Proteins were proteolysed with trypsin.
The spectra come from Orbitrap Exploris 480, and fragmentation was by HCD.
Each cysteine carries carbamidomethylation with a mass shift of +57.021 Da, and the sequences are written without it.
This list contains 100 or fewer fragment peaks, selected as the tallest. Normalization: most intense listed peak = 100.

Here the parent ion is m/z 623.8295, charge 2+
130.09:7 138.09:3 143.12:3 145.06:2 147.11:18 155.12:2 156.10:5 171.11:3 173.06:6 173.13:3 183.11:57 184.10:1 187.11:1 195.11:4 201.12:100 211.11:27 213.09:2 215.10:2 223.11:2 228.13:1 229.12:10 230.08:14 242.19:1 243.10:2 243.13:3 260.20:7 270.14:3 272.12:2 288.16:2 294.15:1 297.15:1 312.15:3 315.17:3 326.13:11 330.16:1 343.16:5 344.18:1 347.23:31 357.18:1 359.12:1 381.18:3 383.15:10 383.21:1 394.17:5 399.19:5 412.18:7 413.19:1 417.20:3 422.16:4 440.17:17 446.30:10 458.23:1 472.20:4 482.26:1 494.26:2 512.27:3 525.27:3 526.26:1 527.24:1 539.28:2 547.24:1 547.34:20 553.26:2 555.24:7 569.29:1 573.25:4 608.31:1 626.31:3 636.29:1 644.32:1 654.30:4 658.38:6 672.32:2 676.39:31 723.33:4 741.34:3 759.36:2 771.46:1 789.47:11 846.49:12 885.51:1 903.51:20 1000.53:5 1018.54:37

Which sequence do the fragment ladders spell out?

A neutral mass of 1245.644 Da follows from the precursor at m/z 623.8295 with charge 2+.

In the y series, reading runs from the C-terminus and begins at water plus a proton (19.018):
y1 147.11: +128.09 = K
y2 260.20: +113.09 = L/I
y3 347.23: +87.03 = S
y4 446.30: +99.07 = V
y5 547.34: +101.04 = T
y6 676.39: +129.05 = E
y7 789.47: +113.08 = L/I
y8 846.49: +57.02 = G
y9 903.51: +57.02 = G
y10 1018.54: +115.03 = D
Going from the last y ion to the whole peptide (MH+): 228.11 = a gap that could be D + L/I, or E + V, or M + P

Combined: [gap 228.11]DGGLETVSLK. These steps give only the mass of each gap. Any L could be I.

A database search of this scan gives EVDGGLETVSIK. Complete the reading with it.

228.11 Da is EV, whose residues add up to 228.111.
The peptide's calculated mass is 1245.645 Da.

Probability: 0.99
Assignments:
y1: 147.11
y2: 260.20
y3: 347.23
y4: 446.30
y5: 547.34
y6: 676.39
y7: 789.47
y8: 846.49
y9: 903.51
y10: 1018.54
b2: 229.12
y1-NH3: 130.09
y2-H2O: 242.19
y6-H2O: 658.38
y7-H2O: 771.46
y9-H2O: 885.51
y10-H2O: 1000.53
b2-H2O: 211.11
b3-H2O: 326.13
b4-H2O: 383.15
b5-H2O: 440.17
b6-H2O: 553.26
a2: 201.12
internal-GL-CO: 143.12
internal-DG-CO: 145.06
internal-GL: 171.11
internal-DG: 173.06
internal-VS: 187.11
internal-VD: 215.10
internal-GGL: 228.13
internal-DGG: 230.08
internal-LE: 243.13
internal-TVS-H2O: 270.14
internal-VDG: 272.12
internal-TVS: 288.16
internal-ETV-H2O: 312.15
internal-ETV: 330.16
internal-DGGL: 343.16
internal-GGLE: 357.18
internal-ETVS: 417.20